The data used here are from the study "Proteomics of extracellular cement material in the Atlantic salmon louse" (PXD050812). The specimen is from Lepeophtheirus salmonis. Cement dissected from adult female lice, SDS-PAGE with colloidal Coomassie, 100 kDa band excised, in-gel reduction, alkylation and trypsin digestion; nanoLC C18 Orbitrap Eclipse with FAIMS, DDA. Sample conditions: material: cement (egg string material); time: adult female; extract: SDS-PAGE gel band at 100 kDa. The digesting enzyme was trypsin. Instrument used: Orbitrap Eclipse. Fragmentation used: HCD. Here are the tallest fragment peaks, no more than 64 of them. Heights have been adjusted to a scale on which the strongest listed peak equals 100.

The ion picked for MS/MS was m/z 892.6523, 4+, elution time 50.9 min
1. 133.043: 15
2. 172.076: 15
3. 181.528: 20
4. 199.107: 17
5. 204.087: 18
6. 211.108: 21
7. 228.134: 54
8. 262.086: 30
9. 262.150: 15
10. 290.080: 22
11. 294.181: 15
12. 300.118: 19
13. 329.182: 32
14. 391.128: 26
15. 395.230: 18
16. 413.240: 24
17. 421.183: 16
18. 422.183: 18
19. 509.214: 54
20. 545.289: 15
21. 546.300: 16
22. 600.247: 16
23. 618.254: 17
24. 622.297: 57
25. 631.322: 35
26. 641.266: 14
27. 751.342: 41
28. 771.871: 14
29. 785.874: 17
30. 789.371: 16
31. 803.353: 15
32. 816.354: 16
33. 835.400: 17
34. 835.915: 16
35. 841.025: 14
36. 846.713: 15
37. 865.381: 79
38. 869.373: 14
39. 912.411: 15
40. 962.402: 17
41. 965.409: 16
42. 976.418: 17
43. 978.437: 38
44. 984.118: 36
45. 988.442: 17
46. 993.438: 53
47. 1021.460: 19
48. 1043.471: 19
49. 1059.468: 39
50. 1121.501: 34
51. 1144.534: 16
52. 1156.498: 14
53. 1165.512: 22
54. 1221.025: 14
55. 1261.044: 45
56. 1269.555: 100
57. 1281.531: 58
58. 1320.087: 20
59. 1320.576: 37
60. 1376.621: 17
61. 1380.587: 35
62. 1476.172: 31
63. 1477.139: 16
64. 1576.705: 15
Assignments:
262.15: y2
422.18: y3
509.21: y4
622.30: y5
751.34: y6
865.38: y7
993.44: y8
1121.50: y9
1281.53: y10
641.27: y10^2
1380.59: y11
1576.71: y13
1059.47: y17^2
1156.50: y19^2
1221.03: y20^2
1269.56: y21^2
846.71: y21^3
1320.09: y22^2
1376.62: y23^2
984.12: y25^3
228.13: b2
329.18: b3
618.25: b5
816.35: b7
976.42: y8-NH3
1261.04: y21-NH3^2
211.11: b2-NH3
600.25: b5-H2O
912.41: b8-NH3
199.11: int(PT)
262.09: int(TC[+57.0215])
290.08: int(C[+57.0215]E)
391.13: int(TC[+57.0215]E)
413.24: int(PTLT)
421.18: int(PEGH)
133.04: immonium C(cam)
Match: LNTC[+57.0215]EPTLTPEGHPFHC[+57.0215]PVVC[+57.0215]QQNELSC[+57.0215]SR [almost certain, 99%]
Formula: C148H231N45O50S4
Calculated monoisotopic mass: 3566.5799 Da
Precursor mass error: +0.0 ppm
Stretches of unproven order: L1-N2, C4-E5, P6-T7, G12-H13, P14-C17, P18-V19, S29-R30